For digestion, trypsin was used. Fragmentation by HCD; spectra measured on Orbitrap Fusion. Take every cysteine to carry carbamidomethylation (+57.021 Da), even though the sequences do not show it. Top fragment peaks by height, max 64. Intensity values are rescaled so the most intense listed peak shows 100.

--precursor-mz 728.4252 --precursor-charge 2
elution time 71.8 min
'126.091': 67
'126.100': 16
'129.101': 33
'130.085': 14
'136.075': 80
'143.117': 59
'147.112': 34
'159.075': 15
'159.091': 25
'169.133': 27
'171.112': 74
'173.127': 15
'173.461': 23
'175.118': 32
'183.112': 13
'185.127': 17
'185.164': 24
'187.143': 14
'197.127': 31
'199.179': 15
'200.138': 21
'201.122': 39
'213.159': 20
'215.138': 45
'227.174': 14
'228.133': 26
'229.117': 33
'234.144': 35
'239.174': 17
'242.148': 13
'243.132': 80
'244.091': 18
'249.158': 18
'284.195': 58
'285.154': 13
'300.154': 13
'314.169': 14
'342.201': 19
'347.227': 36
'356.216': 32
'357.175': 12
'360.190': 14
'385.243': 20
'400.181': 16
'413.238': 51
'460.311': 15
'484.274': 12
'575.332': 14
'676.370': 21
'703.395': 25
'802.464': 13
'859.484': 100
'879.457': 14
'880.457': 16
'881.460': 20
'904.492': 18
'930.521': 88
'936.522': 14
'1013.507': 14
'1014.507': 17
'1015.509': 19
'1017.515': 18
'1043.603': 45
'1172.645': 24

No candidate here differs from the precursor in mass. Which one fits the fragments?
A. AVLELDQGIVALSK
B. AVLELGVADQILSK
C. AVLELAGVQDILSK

C.

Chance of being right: 99%
Fragment ions: y1-H2O at 129.101, y1-NH3 at 130.085, a2 at 143.117, y1 at 147.112, b2 at 171.112, int AGV at 228.133, y2 at 234.144, int LAG at 242.148, b3 at 284.195, int GVQ at 285.154, int ELA at 314.169, int VLE at 342.201, y3 at 347.227, int LEL at 356.216, int QDI at 357.175, a4 at 385.243, int GVQD at 400.181, b4 at 413.238, y4 at 460.311, y5 at 575.332, y6 at 703.395, y7 at 802.464, y8 at 859.484, y9 at 930.521, y10 at 1043.603, y11 at 1172.645